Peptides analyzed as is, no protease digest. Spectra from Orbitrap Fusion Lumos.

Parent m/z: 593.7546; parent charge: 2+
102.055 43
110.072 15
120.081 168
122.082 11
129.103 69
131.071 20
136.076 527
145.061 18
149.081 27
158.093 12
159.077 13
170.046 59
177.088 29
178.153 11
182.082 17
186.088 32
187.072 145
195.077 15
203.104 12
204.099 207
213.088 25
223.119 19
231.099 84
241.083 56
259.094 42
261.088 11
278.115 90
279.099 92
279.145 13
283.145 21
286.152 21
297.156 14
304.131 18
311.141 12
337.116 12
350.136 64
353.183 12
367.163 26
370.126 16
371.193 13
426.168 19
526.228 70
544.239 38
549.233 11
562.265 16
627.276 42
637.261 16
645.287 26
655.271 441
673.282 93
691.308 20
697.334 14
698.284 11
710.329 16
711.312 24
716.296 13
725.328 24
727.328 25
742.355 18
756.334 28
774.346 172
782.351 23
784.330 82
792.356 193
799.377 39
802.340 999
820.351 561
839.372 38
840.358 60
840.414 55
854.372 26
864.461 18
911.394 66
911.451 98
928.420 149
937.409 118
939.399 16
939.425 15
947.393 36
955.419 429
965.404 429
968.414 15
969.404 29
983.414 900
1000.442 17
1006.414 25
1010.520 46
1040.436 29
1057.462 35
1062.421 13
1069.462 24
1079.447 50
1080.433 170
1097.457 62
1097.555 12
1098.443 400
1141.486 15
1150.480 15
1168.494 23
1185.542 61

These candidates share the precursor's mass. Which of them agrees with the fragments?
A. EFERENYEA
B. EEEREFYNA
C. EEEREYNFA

B.

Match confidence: 0.99
What each peak is:
* 102.055 = a1
* 120.081 = imm(F)
* 136.076 = imm(Y)
* 186.088 = y2-H2O
* 187.072 = y2-NH3
* 204.099 = y2
* 231.099 = a2
* 241.083 = b2-H2O
* 259.094 = b2
* 278.115 = internal YN
* 283.145 = internal FY-CO
* 286.152 = internal ER
* 311.141 = internal FY
* 350.136 = y3-NH3
* 367.163 = y3
* 370.126 = b3-H2O
* 526.228 = b4-H2O
* 544.239 = b4
* 549.233 = b8++
* 562.265 = internal EREF
* 645.287 = a5
* 655.271 = b5-H2O
* 673.282 = b5
* 782.351 = y6-NH3
* 792.356 = a6
* 799.377 = y6
* 802.340 = b6-H2O
* 820.351 = b6
* 911.394 = y7-NH3
* 928.420 = y7
* 955.419 = a7
* 965.404 = b7-H2O
* 983.414 = b7
* 1040.436 = y8-NH3
* 1057.462 = y8
* 1069.462 = a8
* 1079.447 = b8-H2O
* 1080.433 = b8-NH3
* 1097.457 = b8